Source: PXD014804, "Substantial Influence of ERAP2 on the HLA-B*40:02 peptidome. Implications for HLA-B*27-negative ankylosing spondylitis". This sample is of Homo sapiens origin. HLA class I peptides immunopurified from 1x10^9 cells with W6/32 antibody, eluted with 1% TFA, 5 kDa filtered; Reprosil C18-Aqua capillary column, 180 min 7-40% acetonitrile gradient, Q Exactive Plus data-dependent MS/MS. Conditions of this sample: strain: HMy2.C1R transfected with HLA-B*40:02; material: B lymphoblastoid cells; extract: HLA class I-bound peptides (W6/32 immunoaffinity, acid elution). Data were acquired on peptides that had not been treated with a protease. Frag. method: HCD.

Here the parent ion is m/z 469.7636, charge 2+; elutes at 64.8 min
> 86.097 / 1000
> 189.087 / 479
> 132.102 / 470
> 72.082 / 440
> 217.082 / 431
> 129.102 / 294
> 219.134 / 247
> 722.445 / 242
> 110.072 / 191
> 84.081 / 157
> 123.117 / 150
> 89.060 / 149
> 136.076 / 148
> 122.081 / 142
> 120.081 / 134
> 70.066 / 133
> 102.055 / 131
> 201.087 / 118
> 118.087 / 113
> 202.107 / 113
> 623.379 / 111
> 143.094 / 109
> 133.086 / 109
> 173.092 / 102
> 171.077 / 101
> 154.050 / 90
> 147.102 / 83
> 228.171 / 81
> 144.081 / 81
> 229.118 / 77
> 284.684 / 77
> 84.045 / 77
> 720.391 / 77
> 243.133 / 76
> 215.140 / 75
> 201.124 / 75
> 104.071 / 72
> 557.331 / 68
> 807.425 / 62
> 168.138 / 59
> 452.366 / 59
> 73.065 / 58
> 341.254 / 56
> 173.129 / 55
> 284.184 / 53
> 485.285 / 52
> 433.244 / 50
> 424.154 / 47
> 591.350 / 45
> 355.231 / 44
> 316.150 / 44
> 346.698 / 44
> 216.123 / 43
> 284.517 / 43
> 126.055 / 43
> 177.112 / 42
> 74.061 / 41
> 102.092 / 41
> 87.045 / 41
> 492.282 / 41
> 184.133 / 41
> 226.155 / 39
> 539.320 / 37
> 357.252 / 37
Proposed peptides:
1. SEVKIYSL 0.95
2. TDVYLKSL 0.05
The evidence is split between these peptides.
Mods: none; Theoretical neutral mass: 937.5120 Da; Share of listed intensity explained: 57%; Protein: Lysine-specific demethylase 3A (KDM3A, Q9Y4C1); Protein positions: 193-200; Order not shown by the fragments: S1-E2, K4-I5
Labelled peaks for the first candidate:
72.08  immonium V
84.05  immonium E-H2O
84.08  immonium K-NH3
86.10  immonium L/I
102.06  immonium E
132.10  y1
136.08  immonium Y
189.09  a2
201.12  y2-H2O
217.08  b2
219.13  y2
228.17  internal-VK
229.12  internal-EV
316.15  b3
341.25  internal-VKI
492.28  internal-KIYS
539.32  b5-H2O
557.33  b5
623.38  y5
720.39  b6
722.45  y6
807.43  b7